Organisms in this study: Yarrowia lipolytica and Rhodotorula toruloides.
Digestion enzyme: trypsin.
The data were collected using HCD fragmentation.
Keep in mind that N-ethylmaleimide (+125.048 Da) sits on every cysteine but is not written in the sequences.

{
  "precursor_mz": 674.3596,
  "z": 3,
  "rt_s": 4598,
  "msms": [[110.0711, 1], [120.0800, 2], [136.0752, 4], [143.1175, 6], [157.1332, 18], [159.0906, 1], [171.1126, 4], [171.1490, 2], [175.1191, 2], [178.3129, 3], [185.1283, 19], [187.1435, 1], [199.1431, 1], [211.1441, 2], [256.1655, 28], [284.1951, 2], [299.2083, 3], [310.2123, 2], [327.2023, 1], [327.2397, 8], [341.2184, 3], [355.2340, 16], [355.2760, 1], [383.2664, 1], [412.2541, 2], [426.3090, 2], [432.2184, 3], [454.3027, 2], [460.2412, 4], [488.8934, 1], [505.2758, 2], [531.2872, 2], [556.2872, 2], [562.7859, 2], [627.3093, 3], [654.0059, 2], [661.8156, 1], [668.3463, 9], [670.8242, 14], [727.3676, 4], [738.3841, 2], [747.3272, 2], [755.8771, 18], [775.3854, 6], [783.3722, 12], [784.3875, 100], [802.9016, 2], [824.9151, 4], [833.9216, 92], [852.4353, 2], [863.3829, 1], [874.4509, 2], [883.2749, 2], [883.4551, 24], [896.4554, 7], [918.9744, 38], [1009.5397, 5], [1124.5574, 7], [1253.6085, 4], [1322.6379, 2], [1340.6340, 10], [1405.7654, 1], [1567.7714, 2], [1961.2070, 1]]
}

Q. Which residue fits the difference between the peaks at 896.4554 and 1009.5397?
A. The spacing comes out at 113.0843. That corresponds to leucine or isoleucine (L/I), residue mass 113.0841.

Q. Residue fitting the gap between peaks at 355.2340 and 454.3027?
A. The residue matching the gap of 99.0687 is valine (V), residue mass 99.0684.

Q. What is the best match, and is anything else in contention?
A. {"ALAVVGGISEDLIDHVQER": "99%"}

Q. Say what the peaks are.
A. {"110.0711": "immonium H", "143.1175": "internal AV-28", "157.1332": "a2", "171.1126": "internal AV", "171.1490": "internal VV-28", "175.1191": "y1", "185.1283": "b2", "199.1431": "internal VV", "256.1655": "b3", "284.1951": "internal LAV", "327.2023": "internal AVVG", "327.2397": "a4", "355.2340": "b4", "383.2664": "internal LAVV", "426.3090": "a5", "432.2184": "y3", "454.3027": "b5", "505.2758": "y8(2+)", "531.2872": "y4", "562.7859": "y9(2+)", "627.3093": "y10(2+)", "661.8156": "y11-18(2+)", "668.3463": "y5", "670.8242": "y11(2+)", "727.3676": "y12(2+)", "755.8771": "y13(2+)", "775.3854": "y14-18(2+)", "783.3722": "y6", "784.3875": "y14(2+)", "824.9151": "y15-18(2+)", "833.9216": "y15(2+)", "874.4509": "y16-18(2+)", "883.4551": "y16(2+)", "896.4554": "y7", "918.9744": "y17(2+)", "1009.5397": "y8", "1124.5574": "y9", "1253.6085": "y10", "1322.6379": "y11-18", "1340.6340": "y11", "1567.7714": "y14"}

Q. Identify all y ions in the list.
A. y1, y3, y4, y5, y6, y7, y8, y9, y10, y11, y12, y13, y14, y15, y16 and y17.